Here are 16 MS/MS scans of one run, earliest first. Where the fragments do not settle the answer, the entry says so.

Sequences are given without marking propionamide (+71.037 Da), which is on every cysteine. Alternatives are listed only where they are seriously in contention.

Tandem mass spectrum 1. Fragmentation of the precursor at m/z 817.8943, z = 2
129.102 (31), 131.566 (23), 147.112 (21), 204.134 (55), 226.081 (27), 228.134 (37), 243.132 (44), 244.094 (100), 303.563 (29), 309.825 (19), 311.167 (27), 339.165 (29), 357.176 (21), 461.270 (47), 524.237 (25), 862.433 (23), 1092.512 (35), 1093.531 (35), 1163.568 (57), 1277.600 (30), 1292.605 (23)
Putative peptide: ENINATENCISAVGK as its M+1 isotope, probability 99%
Ion assignments: 129.102 y1-H2O; 147.112 y1; 204.134 y2; 226.081 b2-H2O; 228.134 int. NI; 244.094 b2; 339.165 b3-H2O; 357.176 b3; 461.270 y5; 862.433 y8; 1163.568 y11; 1277.600 y12

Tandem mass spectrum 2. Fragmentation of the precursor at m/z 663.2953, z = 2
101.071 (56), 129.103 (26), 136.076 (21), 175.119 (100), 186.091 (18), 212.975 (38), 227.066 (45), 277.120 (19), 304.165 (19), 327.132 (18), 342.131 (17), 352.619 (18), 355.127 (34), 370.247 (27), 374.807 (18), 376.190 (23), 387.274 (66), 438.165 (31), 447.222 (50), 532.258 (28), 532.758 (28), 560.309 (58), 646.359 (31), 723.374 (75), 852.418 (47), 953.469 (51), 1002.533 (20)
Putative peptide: EDQTEYLE(+14.02)ER, probability 85% or EDQTEYLEE(+14.02)R, probability 5%
The site of the modification is ambiguous.
Ion assignments for the leading candidate: 101.071 immonium Q; 136.076 immonium Y; 175.119 y1; 227.066 b2-H2O; 304.165 y2; 355.127 b3-H2O; 447.222 y3; 532.258 y8-H2O++; 532.758 y8-NH3++; 560.309 y4; 723.374 y5; 852.418 y6; 953.469 y7

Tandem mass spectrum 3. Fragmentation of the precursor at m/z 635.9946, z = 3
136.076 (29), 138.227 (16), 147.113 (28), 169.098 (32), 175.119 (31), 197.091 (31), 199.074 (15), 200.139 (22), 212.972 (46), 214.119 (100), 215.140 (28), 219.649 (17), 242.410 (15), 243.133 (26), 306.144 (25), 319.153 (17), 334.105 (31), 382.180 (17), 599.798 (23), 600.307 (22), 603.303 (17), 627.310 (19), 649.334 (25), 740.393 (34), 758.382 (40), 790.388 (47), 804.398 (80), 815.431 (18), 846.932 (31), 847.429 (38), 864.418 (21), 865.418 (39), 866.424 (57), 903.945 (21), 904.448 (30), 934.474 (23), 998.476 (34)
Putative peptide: VNIN(-17.03)GGAVSLGHPIGM(+15.99)SGAR, probability 35%
Ion assignments: 175.119 y1; 197.091 b2-NH3; 214.119 b2; 599.798 y12++; 600.307 b13++; 649.334 y13++; 758.382 y17-CH4SO++; 790.388 y17++; 804.398 y8; 846.932 y18++; 847.429 y18++ iso1; 866.424 b19++; 903.945 y19++; 904.448 y19++ iso1; 998.476 y10

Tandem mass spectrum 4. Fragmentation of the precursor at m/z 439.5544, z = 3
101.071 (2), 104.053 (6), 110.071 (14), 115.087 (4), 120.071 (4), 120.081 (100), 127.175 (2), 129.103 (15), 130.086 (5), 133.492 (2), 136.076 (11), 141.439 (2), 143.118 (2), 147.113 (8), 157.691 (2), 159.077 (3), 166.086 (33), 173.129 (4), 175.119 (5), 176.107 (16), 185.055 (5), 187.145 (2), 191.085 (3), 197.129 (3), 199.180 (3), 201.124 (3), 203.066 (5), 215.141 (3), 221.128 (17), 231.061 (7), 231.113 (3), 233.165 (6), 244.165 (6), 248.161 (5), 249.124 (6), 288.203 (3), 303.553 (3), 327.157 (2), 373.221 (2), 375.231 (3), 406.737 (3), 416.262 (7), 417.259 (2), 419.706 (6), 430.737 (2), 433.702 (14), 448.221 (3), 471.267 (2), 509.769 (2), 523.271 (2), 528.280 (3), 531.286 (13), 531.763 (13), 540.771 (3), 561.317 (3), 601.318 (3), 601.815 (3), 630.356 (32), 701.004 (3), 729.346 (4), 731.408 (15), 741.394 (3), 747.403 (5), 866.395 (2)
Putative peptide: DDSSKPVHLTAF, probability 98%
Ion assignments: 110.071 immonium H; 120.081 immonium F; 166.086 y1; 187.145 int. LT-CO; 197.129 int. PV; 203.066 a2; 215.141 int. LT; 231.061 b2; 433.702 b8++; 531.763 b10-H2O++; 540.771 b10++; 601.318 y11++; 601.815 y11++ iso1; 729.346 b7; 866.395 b8

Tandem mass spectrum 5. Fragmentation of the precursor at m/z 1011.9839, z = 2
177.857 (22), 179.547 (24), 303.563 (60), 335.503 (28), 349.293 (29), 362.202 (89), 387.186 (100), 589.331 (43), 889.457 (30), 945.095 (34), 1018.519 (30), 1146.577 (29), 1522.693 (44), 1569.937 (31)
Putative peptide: ISDAIMNMQENSVQVSQK as its M+1 isotope, probability 90%
Ion assignments: 362.202 y3; 387.186 b4; 589.331 y5; 889.457 y8; 1018.519 y9; 1146.577 y10; 1522.693 y13

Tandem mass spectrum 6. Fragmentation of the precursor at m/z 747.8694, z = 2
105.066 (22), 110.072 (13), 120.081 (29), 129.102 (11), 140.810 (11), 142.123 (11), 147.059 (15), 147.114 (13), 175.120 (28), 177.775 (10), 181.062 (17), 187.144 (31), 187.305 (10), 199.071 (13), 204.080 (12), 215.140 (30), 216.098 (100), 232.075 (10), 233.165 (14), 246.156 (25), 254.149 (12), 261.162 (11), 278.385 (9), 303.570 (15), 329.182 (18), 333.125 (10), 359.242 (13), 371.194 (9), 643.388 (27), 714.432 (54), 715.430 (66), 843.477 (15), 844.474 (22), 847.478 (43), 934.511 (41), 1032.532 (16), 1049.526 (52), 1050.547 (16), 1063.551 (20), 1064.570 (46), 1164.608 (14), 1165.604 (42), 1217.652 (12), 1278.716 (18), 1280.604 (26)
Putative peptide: ITGCDSGFGNLLAR, probability 99%
Ion assignments: 120.081 immonium F; 175.120 y1; 187.144 a2; 215.140 b2; 246.156 y2; 254.149 b3-H2O; 333.125 int. TGC; 359.242 y3; 643.388 y6; 847.478 y8; 934.511 y9; 1280.604 y12

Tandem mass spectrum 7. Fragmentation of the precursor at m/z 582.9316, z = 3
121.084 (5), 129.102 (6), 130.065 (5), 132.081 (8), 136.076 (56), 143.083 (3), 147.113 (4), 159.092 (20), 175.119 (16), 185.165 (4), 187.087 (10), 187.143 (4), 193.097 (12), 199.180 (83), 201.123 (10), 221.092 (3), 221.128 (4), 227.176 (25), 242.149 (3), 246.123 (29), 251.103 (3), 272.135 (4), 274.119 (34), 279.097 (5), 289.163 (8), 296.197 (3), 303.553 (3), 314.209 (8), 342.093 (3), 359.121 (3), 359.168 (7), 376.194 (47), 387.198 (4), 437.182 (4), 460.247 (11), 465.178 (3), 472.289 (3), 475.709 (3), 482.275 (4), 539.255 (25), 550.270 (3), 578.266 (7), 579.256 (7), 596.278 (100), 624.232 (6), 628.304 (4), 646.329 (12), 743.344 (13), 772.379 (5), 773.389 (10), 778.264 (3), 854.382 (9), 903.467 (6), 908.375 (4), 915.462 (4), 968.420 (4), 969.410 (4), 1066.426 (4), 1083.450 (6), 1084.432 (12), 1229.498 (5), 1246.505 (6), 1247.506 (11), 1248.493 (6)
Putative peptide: LISWYDN(-17.03)EFGYSNR, probability 70%
Ion assignments: 136.076 immonium Y; 159.092 immonium W; 175.119 y1; 193.097 int. GY-CO; 199.180 a2; 201.123 int. IS; 221.092 int. GY; 227.176 b2; 246.123 int. SW-CO; 251.103 int. YS; 272.135 y2-NH3; 274.119 int. SW; 279.097 int. YD; 289.163 y2; 296.197 b3-H2O; 314.209 b3; 342.093 int. DN(-17.03)E; 359.168 y3-NH3; 376.194 y3; 437.182 int. SWY; 465.178 int. WYD; 482.275 b4-H2O; 539.255 y4; 550.270 int. ISWY; 578.266 y5-H2O; 579.256 y5-NH3; 596.278 y5; 743.344 y6; 854.382 y7-H2O; 969.410 y8; 1066.426 y9-H2O; 1084.432 y9; 1229.498 y10-H2O; 1247.506 y10

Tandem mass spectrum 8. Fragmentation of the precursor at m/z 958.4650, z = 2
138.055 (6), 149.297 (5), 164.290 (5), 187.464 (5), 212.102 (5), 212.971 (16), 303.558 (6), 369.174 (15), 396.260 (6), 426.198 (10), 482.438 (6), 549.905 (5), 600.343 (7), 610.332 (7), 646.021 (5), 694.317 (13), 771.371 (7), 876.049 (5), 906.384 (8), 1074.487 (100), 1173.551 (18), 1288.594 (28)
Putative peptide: GFIGPGVDVPAPDMSTGE(+14.02)R, probability 35%
Ion assignments: 212.102 int. GPG; 369.174 int. PGVD; 610.332 b7-H2O; 694.317 y6; 771.371 y15++; 906.384 y8; 1074.487 y10; 1173.551 y11; 1288.594 y12

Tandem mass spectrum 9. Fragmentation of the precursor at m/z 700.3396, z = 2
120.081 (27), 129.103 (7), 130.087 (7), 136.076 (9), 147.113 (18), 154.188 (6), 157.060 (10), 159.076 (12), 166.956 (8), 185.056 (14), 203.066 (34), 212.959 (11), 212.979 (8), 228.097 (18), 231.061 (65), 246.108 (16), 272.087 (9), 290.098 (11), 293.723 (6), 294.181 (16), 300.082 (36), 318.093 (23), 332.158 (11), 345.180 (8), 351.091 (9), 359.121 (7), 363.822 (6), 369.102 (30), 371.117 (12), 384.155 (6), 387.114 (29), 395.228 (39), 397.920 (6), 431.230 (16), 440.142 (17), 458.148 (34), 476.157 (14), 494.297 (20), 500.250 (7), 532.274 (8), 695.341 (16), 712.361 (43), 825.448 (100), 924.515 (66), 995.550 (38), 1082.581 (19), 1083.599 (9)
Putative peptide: DDSSAVIW(+31.99)VTFK, probability 90%
Ion assignments: 120.081 immonium F; 129.103 y1-H2O; 130.087 y1-NH3; 147.113 y1; 159.076 int. SA; 203.066 a2; 228.097 int. SSA-H2O; 231.061 b2; 246.108 int. SSA; 290.098 a3; 294.181 y2; 300.082 b3-H2O; 318.093 b3; 332.158 int. IW(+31.99); 387.114 b4-H2O; 395.228 y3; 431.230 int. VIW(+31.99); 458.148 b5-H2O; 476.157 b5; 494.297 y4; 532.274 int. IW(+31.99)VT; 695.341 y5-NH3; 712.361 y5; 825.448 y6; 924.515 y7; 995.550 y8; 1082.581 y9

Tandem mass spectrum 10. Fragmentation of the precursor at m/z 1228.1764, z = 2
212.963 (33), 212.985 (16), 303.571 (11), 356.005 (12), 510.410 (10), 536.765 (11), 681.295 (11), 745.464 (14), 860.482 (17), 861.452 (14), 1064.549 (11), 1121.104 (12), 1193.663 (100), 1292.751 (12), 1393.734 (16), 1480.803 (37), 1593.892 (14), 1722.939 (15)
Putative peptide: TIIGSFNGALSTVPVHDLGSTVIR as its M+1 isotope, probability 80% or TIIGSFN(+0.98)GALSTVPVHDLGSTVIR, probability 10%
The extra dalton could be deamidation or an isotope peak.
Ion assignments for the leading candidate: 745.464 y7; 860.482 y8; 861.452 b9; 1193.663 y11; 1292.751 y12; 1480.803 y14; 1593.892 y15

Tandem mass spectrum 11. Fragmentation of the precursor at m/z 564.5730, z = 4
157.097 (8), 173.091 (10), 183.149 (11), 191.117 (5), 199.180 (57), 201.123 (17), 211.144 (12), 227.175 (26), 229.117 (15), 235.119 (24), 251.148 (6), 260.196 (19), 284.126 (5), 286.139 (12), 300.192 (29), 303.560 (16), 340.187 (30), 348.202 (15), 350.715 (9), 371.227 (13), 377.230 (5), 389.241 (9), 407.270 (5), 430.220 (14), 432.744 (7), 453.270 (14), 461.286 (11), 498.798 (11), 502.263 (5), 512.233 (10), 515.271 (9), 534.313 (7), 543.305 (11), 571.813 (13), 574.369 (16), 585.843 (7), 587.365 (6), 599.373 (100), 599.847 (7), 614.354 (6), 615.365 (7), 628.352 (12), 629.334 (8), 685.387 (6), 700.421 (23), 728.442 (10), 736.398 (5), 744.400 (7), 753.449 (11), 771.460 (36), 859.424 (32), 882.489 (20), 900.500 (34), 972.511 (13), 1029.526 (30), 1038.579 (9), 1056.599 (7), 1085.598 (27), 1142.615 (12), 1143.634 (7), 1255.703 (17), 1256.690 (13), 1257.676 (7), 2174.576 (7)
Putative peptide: ILPHLPGLEDLGVEATPLELK as its M+1 isotope, probability 99%
Ion assignments: 157.097 int. GV; 173.091 int. AT; 183.149 int. LP-CO; 199.180 a2; 201.123 int. DL-CO; 211.144 int. LP; 227.175 b2; 229.117 int. DL; 235.119 int. PH; 251.148 int. HL; 260.196 y2; 286.139 int. DLG; 300.192 y5++; 340.187 int. PLE; 348.202 int. LPH; 350.715 y6++; 371.227 y3-H2O; 377.230 y7-H2O++; 389.241 y3; 453.270 int. PLEL; 461.286 b4; 512.233 int. PGLED; 543.305 b10++; 574.369 b5; 599.373 y5; 599.847 b11++; 628.352 b12++; 700.421 y6; 728.442 b7; 753.449 y7-H2O; 771.460 y7; 882.489 y8-H2O; 900.500 y8; 1038.579 y10-H2O; 1056.599 y10; 1085.598 b10; 1255.703 b12

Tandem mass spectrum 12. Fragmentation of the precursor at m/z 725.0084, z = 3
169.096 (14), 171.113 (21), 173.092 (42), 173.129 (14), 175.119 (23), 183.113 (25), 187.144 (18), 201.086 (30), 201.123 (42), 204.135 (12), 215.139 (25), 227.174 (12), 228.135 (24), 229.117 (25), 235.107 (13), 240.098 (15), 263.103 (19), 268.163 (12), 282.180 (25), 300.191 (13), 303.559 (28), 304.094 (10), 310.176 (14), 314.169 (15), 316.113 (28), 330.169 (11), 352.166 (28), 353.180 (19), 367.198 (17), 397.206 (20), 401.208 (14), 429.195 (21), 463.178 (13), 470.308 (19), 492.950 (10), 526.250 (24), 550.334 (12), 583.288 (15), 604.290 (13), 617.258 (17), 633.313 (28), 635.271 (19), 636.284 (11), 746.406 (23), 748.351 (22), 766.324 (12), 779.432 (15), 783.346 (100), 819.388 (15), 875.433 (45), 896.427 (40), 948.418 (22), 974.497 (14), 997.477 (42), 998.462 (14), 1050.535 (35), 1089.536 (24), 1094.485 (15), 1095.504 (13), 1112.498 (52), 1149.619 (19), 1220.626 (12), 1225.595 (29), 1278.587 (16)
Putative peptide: TAFDEAIAELDTLNE(+14.02)ESYK, probability 85%
Ion assignments: 173.092 b2; 310.176 y2; 314.169 int. EAI; 316.113 int. DEA; 397.206 y3; 429.195 int. DEAI; 463.178 int. AFDE; 526.250 y4; 604.290 y10-H2O++; 617.258 b6-H2O; 635.271 b6; 748.351 b7; 766.324 y6-NH3; 783.346 y6; 819.388 b8; 896.427 y7; 948.418 b9; 997.477 y8; 1094.485 y9-H2O; 1095.504 y9-NH3; 1112.498 y9; 1225.595 y10

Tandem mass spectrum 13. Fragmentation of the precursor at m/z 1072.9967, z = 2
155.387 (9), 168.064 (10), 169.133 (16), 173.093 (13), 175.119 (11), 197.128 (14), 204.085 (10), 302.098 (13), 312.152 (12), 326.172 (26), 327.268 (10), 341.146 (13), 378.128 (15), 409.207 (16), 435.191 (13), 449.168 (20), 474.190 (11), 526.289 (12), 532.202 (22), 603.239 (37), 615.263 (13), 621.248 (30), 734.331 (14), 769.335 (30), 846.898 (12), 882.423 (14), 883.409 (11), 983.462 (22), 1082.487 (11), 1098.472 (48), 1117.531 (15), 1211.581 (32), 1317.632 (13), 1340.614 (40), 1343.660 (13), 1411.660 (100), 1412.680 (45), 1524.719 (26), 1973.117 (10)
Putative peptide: TAFDDAIAELDTLNE(+14.02)DSYK, probability 75% or TAFDDAIAELDTLNED(+14.02)SYK, probability 5%
The site of the modification is ambiguous.
Ion assignments for the leading candidate: 173.093 b2; 302.098 int. DDA; 378.128 int. FDD; 435.191 b4; 449.168 int. AFDD; 532.202 b5-H2O; 603.239 b6-H2O; 621.248 b6; 734.331 b7; 769.335 y6; 846.898 y15-H2O++; 882.423 y7; 983.462 y8; 1211.581 y10; 1340.614 y11; 1411.660 y12; 1524.719 y13

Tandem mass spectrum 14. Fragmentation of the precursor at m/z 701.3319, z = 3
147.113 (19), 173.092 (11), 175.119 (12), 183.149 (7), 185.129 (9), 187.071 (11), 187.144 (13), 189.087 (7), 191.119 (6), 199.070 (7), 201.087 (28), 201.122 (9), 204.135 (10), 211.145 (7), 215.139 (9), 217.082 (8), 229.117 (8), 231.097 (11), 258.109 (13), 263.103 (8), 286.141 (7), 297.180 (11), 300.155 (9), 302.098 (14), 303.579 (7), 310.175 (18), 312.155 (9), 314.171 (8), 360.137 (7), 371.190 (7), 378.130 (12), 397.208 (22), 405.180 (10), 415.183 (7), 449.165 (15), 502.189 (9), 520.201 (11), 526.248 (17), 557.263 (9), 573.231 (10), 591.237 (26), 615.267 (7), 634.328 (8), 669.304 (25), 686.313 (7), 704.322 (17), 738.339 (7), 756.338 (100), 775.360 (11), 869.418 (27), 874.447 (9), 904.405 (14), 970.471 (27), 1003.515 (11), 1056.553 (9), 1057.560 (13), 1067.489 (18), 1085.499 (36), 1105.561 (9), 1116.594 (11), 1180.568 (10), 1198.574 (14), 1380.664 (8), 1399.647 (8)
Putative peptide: AAFDDAIAELDTLSE(+14.02)ESYK, probability 85%
Ion assignments: 147.113 y1; 173.092 int. AE-CO; 185.129 int. AI; 187.071 int. DA; 187.144 int. TL-CO; 189.087 int. DT-CO; 199.070 int. DT-H2O; 201.087 int. AE; 201.122 int. LS; 215.139 int. TL; 217.082 int. DT; 229.117 int. LD; 231.097 int. SE(+14.02); 263.103 int. FD; 300.155 int. DAI; 302.098 int. DDA; 310.175 y2; 314.171 int. IAE; 360.137 int. SE(+14.02)E; 371.190 int. DAIA; 378.130 int. FDD; 397.208 y3; 405.180 b4; 415.183 int. DDAI; 449.165 int. AFDD; 502.189 b5-H2O; 520.201 b5; 526.248 y4; 573.231 b6-H2O; 591.237 b6; 669.304 y5; 686.313 b7-H2O; 704.322 b7; 738.339 y6-H2O; 756.338 y6; 775.360 b8; 869.418 y7; 904.405 b9; 970.471 y8; 1067.489 y9-H2O; 1085.499 y9; 1180.568 y10-H2O; 1198.574 y10; 1380.664 y12-H2O

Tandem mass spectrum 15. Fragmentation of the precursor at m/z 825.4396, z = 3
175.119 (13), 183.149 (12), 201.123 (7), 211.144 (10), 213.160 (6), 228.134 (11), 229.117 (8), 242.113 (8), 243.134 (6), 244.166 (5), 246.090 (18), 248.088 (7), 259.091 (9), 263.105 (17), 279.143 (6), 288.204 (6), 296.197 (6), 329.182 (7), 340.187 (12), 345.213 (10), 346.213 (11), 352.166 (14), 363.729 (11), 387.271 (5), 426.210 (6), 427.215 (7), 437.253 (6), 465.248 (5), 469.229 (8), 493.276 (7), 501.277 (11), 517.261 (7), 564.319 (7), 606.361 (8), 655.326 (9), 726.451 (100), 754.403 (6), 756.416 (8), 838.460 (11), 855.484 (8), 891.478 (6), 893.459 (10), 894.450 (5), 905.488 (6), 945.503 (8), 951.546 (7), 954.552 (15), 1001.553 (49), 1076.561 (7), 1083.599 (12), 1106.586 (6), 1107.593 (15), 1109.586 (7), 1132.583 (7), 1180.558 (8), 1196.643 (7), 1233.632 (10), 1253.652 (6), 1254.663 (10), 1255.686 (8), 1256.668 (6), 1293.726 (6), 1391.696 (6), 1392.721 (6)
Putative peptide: FGFIVGSQGAESPLEEVPLEVLR as its M+1 isotope, probability 99%
Ion assignments: 175.119 y1; 288.204 y2; 340.187 int. PLE; 352.166 b3; 363.729 y6++; 387.271 y3; 437.253 a4; 465.248 b4; 469.229 int. PLEE; 564.319 b5; 726.451 y6; 893.459 b9; 954.552 y8; 1083.599 y9; 1180.558 b12; 1293.726 y11

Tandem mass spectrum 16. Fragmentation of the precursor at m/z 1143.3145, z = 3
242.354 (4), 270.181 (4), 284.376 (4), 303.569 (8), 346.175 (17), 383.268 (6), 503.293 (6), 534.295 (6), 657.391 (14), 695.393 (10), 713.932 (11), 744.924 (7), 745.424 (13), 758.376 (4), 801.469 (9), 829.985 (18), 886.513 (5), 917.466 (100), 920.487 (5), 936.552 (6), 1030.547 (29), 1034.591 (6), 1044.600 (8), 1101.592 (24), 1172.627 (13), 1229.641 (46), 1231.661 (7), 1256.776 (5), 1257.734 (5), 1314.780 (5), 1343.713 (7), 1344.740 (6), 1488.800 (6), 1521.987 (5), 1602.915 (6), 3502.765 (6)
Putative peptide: (+27.99)-GIFPPPLEKPTLAVIGLVQSLGAAIPTTDLQSR, probability 35%
Ion assignments: 270.181 int. VIG; 346.175 b3; 383.268 int. VIGL; 503.293 y4; 534.295 int. PPPLE; 695.393 b13++; 744.924 b14++; 801.469 b15++; 829.985 b16++; 886.513 b17++; 917.466 y8; 1030.547 y9; 1034.591 b20-H2O++; 1101.592 y10; 1172.627 y11; 1229.641 y12

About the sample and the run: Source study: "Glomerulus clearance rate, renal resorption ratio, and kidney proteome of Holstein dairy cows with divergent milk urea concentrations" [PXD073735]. Species of origin: Bos taurus. The protease used was trypsin. Acquired on Q Exactive HF.